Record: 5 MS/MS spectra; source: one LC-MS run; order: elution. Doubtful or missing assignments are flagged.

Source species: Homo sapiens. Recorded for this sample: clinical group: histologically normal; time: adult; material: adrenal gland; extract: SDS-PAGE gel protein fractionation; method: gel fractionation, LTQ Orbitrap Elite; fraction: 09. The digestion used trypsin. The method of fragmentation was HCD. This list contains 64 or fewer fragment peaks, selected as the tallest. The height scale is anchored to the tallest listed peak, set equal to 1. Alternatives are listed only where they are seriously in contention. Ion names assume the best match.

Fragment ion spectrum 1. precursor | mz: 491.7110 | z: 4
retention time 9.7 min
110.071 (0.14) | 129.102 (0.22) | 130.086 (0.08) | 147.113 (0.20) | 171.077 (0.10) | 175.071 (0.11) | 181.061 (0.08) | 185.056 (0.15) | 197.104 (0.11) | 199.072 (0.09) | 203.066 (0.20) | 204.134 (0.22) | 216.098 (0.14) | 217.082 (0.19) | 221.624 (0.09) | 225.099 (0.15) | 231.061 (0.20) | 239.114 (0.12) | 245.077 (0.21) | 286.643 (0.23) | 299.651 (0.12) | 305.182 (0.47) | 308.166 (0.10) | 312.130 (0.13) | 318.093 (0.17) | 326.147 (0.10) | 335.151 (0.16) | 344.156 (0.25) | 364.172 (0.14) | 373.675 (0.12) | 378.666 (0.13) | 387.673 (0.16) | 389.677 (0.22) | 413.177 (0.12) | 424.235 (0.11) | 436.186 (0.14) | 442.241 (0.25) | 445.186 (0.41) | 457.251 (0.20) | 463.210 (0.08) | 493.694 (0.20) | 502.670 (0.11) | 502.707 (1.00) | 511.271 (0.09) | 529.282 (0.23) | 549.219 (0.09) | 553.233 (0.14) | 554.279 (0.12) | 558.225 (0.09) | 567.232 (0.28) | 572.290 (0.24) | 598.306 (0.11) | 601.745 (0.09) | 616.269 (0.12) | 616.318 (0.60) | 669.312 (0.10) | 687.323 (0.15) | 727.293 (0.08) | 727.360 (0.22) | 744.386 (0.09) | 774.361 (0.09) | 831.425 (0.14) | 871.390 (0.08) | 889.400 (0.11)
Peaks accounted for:
m/z 147.113: y1
m/z 204.134: y2
m/z 305.182: y3
m/z 442.241: y4
m/z 221.624: y4^2
m/z 457.251: b4
m/z 286.643: b5^2
m/z 344.156: b6^2
m/z 387.673: b7^2
m/z 445.186: b8^2
m/z 129.102: y1-18
m/z 130.086: y1-17
m/z 424.235: y4-18
m/z 299.651: y6-18^2
m/z 364.172: y7-17^2
m/z 197.104: b2-17
m/z 335.151: b6-18^2
m/z 378.666: b7-18^2
m/z 436.186: b8-18^2
m/z 493.694: b9-18^2
m/z 175.071: int(SS)
m/z 185.056: int(DS-18)
m/z 199.072: int(ES-18)
m/z 203.066: int(DS)
m/z 216.098: int(SQ)
m/z 217.082: int(ES)
m/z 225.099: int(SH)
m/z 231.061: int(DD)
m/z 239.114: int(HT)
m/z 245.077: int(DE)
m/z 312.130: int(SSH)
m/z 318.093: int(DDS)
m/z 326.147: int(SHT)
m/z 413.177: int(SSHT)
m/z 110.071: Imm-H
Sequence: GRKDDDSDDESQSSHTGK (prob. 99%)

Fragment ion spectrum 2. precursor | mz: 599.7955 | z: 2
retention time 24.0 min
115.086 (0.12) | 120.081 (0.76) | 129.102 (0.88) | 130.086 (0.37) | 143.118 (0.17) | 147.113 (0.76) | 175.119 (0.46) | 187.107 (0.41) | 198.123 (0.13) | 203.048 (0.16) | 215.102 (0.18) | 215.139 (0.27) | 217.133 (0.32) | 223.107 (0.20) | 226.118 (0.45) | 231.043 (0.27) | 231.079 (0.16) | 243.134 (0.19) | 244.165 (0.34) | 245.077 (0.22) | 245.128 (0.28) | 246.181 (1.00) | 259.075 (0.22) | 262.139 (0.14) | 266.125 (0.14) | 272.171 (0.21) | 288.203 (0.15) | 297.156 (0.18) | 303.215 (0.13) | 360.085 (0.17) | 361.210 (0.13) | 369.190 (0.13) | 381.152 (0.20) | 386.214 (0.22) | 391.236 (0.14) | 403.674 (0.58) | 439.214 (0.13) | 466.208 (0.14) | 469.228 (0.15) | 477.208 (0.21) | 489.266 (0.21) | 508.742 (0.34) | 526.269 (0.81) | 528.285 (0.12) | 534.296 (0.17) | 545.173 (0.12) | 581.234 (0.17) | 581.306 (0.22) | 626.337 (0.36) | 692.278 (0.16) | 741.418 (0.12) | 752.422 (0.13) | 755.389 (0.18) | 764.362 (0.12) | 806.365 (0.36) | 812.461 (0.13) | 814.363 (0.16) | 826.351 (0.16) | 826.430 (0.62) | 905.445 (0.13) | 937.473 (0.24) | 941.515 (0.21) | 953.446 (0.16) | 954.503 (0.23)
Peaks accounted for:
m/z 147.113: y1
m/z 246.181: y2
m/z 361.210: y3
m/z 489.266: y4
m/z 526.269: y9^2
m/z 245.128: b2
m/z 477.208: b8^2
m/z 129.102: y1-18
m/z 130.086: y1-17
m/z 469.228: y8-17^2
m/z 217.133: a2
m/z 297.156: int(PQA)
m/z 381.152: int(HQD)
m/z 120.081: Imm-F
Sequence: FPQAEHQDVK (prob. 99%)

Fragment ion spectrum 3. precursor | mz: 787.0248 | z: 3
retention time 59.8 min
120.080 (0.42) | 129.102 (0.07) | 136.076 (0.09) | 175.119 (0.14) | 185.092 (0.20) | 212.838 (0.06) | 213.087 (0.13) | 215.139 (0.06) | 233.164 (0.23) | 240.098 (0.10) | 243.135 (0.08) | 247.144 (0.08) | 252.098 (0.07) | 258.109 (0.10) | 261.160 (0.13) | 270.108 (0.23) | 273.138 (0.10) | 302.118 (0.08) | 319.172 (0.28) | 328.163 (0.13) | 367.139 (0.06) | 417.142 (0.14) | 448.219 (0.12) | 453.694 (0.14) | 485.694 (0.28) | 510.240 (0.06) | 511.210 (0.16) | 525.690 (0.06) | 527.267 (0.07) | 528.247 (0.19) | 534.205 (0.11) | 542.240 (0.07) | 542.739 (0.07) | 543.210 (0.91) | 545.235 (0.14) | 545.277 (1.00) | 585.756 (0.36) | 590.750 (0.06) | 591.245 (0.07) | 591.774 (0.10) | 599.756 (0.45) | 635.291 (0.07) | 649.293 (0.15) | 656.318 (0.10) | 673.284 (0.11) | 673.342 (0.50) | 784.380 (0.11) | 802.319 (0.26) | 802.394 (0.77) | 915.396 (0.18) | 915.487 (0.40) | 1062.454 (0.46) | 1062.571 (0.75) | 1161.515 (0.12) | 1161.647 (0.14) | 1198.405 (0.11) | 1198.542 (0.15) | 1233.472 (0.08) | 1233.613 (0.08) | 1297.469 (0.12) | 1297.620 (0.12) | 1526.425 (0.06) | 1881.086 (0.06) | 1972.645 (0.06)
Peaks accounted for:
m/z 175.119: y1
m/z 319.172: y3
m/z 448.219: y4
m/z 545.277: y5
m/z 273.138: y5^2
m/z 213.087: b2
m/z 270.108: b3
m/z 417.142: b4
m/z 485.694: b9^2
m/z 543.210: b10^2
m/z 527.267: y5-18
m/z 528.247: y5-17
m/z 328.163: y6-18^2
m/z 252.098: b3-18
m/z 534.205: b10-18^2
m/z 590.750: b11-18^2
m/z 185.092: a2
m/z 302.118: int(PGM(ox))
m/z 367.139: int(HND)
m/z 120.080: Imm-F
Sequence: DPGM(ox)SQSHNDLVFLEQPEGSR (prob. 90%)

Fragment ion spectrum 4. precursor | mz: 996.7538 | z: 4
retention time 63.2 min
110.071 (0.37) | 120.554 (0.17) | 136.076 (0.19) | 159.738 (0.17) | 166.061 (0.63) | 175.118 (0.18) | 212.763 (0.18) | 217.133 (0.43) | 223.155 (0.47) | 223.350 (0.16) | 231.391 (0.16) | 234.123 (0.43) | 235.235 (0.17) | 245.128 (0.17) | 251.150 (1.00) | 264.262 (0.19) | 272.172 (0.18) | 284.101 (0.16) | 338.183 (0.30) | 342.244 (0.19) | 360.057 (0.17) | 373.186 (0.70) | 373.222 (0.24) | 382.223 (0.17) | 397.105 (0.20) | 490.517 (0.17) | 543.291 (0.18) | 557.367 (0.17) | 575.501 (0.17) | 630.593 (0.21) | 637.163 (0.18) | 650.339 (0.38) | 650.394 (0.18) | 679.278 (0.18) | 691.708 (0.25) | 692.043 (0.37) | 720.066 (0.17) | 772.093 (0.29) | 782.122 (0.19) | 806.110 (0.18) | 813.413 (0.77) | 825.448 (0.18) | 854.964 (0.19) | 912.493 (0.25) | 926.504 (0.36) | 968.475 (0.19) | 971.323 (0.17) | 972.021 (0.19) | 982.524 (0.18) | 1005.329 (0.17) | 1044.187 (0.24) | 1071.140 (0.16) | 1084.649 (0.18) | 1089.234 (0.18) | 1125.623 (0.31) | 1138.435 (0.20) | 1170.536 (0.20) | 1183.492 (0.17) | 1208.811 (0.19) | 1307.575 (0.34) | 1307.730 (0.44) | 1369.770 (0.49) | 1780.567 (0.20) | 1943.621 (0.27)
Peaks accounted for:
m/z 175.118: y1
m/z 272.172: y2
m/z 373.222: y3
m/z 251.150: b2
m/z 338.183: b3
m/z 217.133: b4-18^2
m/z 223.155: a2
m/z 110.071: Imm-H
m/z 136.076: Imm-Y
Sequence: IHSLSSNKPQRPVFTHENIQGGGEPFQALYNYTPR via the M+1 peak (prob. 45%) / another sequence or form (prob. 55%)

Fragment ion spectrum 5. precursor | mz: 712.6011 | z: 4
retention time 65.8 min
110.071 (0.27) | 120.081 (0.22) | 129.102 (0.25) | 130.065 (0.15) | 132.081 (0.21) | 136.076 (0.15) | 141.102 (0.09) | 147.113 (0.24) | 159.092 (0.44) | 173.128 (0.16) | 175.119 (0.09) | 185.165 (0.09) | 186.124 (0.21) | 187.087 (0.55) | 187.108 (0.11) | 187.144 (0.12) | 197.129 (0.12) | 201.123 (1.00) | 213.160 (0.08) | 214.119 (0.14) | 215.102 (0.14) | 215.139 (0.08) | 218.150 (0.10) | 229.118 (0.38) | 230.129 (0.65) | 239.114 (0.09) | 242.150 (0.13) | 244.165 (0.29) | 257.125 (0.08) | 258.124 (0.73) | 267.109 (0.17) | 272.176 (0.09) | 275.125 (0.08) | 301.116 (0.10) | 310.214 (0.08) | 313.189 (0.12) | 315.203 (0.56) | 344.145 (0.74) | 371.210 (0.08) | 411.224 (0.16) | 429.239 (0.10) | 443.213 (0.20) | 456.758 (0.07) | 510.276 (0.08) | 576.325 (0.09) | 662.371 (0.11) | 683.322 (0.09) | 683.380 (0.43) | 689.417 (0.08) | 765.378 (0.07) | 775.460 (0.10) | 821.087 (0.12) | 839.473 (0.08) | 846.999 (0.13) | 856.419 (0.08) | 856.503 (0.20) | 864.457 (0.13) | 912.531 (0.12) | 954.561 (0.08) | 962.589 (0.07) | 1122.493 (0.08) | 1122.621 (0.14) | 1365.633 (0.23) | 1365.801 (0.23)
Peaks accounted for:
m/z 147.113: y1
m/z 218.150: y2
m/z 315.203: y3
m/z 258.124: b2
m/z 371.210: b3
m/z 129.102: y1-18
m/z 201.123: y2-17
m/z 230.129: a2
m/z 110.071: Imm-H
m/z 136.076: Imm-Y
m/z 159.092: Imm-W
Sequence: AWLQQYHNQC(cam)QEVLHHISM(ox)IPAK (prob. 90%)